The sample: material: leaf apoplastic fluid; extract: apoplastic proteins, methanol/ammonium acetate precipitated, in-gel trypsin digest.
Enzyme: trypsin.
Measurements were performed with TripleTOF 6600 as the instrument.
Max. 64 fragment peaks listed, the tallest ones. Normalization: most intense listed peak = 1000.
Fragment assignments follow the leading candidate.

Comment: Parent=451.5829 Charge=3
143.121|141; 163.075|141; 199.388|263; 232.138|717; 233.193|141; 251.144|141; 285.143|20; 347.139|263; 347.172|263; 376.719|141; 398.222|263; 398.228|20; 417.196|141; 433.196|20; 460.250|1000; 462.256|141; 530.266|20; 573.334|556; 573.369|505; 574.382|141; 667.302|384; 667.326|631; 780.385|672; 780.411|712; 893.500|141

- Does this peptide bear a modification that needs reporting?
  Yes, the following: deamidation on N10.

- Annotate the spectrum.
  232.138 y(2); 347.172 y(3); 460.250 y(4); 573.334 y(5); 398.222 b(3); 667.326 b(6); 780.411 b(7); 893.500 b(8)

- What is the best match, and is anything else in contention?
  LHFPDGILIN[Deamidated]GR
Certainty: 99%

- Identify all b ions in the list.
  b3, b6, b7 and b8.